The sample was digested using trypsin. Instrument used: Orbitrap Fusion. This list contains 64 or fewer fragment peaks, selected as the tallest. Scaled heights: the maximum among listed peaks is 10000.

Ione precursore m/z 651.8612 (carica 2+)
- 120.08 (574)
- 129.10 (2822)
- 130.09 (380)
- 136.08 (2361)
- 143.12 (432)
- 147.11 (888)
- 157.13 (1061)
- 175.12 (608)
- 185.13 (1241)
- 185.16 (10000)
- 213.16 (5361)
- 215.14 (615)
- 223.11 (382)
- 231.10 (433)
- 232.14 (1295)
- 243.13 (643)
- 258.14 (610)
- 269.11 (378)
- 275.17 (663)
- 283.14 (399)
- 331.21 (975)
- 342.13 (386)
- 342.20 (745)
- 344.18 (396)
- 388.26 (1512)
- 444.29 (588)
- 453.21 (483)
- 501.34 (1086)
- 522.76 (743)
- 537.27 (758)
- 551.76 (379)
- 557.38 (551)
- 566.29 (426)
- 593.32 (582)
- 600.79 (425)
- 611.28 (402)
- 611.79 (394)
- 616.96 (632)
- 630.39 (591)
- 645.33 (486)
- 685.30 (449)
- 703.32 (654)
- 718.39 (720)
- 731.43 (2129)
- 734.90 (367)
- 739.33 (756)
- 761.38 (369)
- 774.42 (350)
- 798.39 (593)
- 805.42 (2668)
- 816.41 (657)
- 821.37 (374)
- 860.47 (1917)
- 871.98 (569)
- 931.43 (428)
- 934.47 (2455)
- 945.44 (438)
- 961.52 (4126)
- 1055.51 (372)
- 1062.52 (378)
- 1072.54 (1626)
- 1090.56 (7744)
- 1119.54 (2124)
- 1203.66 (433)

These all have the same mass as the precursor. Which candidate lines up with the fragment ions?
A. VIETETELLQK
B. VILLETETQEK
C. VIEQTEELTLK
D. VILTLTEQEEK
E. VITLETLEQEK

Option A, VIETETELLQK. Matches (b and y ions) = 12 for A, 4 for B, 6 for C, 4 for D and 4 for E.

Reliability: very high, 99%
Matched peaks: 129.10 (y1-H2O) | 130.09 (y1-NH3) | 147.11 (y1) | 185.16 (a2) | 213.16 (b2) | 215.14 (IE-CO internal) | 231.10 (ET internal) | 243.13 (IE internal) | 258.14 (y2-NH3) | 275.17 (y2) | 342.20 (b3) | 388.26 (y3) | 501.34 (y4) | 537.27 (y9-NH3 2+) | 593.32 (y10-H2O 2+) | 630.39 (y5) | 731.43 (y6) | 860.47 (y7) | 961.52 (y8) | 1072.54 (y9-H2O) | 1090.56 (y9) | 1203.66 (y10)